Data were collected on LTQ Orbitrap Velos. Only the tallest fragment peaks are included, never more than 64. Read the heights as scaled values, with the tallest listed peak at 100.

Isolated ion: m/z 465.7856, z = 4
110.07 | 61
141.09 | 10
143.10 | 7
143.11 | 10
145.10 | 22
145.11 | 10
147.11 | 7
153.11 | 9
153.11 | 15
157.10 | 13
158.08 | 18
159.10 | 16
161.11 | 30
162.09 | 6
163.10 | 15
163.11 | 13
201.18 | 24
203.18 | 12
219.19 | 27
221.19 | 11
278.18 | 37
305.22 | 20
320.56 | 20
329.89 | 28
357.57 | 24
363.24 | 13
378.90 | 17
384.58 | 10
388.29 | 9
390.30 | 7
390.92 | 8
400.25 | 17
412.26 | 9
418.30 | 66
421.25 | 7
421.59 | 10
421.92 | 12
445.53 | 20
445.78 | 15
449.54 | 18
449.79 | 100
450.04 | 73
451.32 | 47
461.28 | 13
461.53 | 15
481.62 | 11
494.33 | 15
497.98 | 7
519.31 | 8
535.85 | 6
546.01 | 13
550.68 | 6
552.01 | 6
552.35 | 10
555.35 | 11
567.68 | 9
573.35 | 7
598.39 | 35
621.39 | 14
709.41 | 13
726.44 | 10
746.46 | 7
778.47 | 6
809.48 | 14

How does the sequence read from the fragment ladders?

The neutral mass is 1859.113 Da for the 4+ precursor at m/z 465.7856.

The y series goes from the C-terminus, and its starting value is water plus a proton (19.018):
y1 451.32: +432.30 = K(+304.21)
y2 598.39: +147.07 = F
y3 726.44: +128.05 = Q
Last y -> MH+ (whole peptide): 1133.68 = a gap, left open

In the b series, reading runs from the N-terminus and begins at a proton (1.007):
b1 418.30: +417.29 = L/I with the terminal +304.21
b2 555.35: +137.05 = H

From b 555.35, y 726.44 and the neutral mass: 579.34 = perhaps K(+304.21) + M(+15.99) (order unknown)

Together the steps give (itraq8)-LH(579.34 Da)QFK(itraq8), with each open stretch written as its mass. L = Leu or Ile.

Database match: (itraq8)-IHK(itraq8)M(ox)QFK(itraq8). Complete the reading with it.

Gap 579.34 -> K(itraq8)M(ox) (579.336)
The peptide's calculated mass is 1859.122 Da.

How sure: secure
Peak identities: y1 451.32 | y2 598.39 | y3 726.44 | y6+++ 481.62 | b1 418.30 | b2 555.35 | b2++ 278.18 | b3++ 494.33 | b3+++ 329.89 | b4+++ 378.90 | b5+++ 421.59 | y3-NH3 709.41 | y4-CH4SO 809.48 | a1 390.30 | prec-CH4SO++++ 449.79 | prec-H2O++++ 461.28 | prec-NH3++++ 461.53 | immonium H 110.07 | cleaved tag 305.22 | b5+++ isotope 421.92 | prec-CH4SO++++ isotope 450.04